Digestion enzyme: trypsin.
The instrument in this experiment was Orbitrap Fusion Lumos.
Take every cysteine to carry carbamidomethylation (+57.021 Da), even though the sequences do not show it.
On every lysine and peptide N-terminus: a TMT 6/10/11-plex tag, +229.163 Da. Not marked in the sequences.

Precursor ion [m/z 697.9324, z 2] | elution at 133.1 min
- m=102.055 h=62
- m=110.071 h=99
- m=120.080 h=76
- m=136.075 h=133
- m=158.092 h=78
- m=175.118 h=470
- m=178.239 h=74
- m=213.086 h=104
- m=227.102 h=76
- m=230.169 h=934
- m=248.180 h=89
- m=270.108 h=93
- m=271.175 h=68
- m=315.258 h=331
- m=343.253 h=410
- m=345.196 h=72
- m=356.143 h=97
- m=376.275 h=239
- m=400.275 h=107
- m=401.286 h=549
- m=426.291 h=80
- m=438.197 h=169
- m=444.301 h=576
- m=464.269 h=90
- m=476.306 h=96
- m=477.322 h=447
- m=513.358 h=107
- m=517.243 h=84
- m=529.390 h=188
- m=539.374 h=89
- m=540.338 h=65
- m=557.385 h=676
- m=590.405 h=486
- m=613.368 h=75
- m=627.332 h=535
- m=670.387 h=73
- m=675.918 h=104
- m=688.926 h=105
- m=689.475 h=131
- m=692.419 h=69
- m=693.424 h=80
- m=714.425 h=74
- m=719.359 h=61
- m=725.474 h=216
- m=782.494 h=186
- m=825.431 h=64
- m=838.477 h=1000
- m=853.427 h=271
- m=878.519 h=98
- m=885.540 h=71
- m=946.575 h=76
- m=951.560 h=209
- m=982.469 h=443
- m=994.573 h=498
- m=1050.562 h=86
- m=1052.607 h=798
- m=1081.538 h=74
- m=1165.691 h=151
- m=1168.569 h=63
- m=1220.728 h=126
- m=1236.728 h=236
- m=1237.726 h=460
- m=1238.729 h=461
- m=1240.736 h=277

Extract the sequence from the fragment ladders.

For precursor m/z 697.9324 and charge 2+: neutral mass 1393.850 Da.

For the y series, read from the C-terminus and start from water plus a proton (19.018):
y1 175.118: +156.100 = R
y3 401.286: +226.168 = a gap consistent with L/I + L/I
y5 613.368: +212.082 = a gap consistent with D + P
y6 670.387: +57.019 = G
y8 838.477: +168.090 = a gap consistent with A + P
y9 951.560: +113.083 = L/I
y10 1052.607: +101.047 = T
Subtract the last y ion from the whole peptide (MH+): 342.25 = L/I with the terminal +229.16

b series read N-terminus first; origin at a proton (1.007):
b1 343.253: +342.246 = L/I with the terminal +229.16
b2 444.301: +101.048 = T
b3 557.385: +113.084 = L/I
b5 725.474: +168.089 = a gap consistent with A + P
b6 782.494: +57.020 = G
b8 994.573: +212.079 = a gap consistent with D + P
MH+ - H2O - last b ion: 382.27 = an unresolved gap

These singly charged ions give only part of the sequence: LTL<gap 168.089>G<gap 212.079><gap 226.168>R. L = Leu or Ile.

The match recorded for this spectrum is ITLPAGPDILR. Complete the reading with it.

PA weighs 168.090, for the gap of 168.089.
PD weighs 212.080, for the gap of 212.079.
IL weighs 226.168, for the gap of 226.168.
Calculated mass 1393.850 Da; observed 1393.850 Da.

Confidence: high, 99%
Assignments: 838.477 (y8) | 230.169 (cleaved tag) | 1052.607 (y10) | 557.385 (b3) | 444.301 (b2) | 401.286 (y3) | 994.573 (b8) | 175.118 (y1) | 343.253 (b1) | 315.258 (a1) | 725.474 (b5) | 951.560 (y9) | 529.390 (a3) | 782.494 (b6) | 438.197 (int(PAGPD)) | 688.926 (precursor-H2O²⁺) | 213.086 (int(PD)) | 270.108 (int(GPD)) | 539.374 (b3-H2O) | 426.291 (b2-H2O) | 158.092 (y1-NH3) | 613.368 (y5) | 670.387 (y6) | 271.175 (y2-NH3)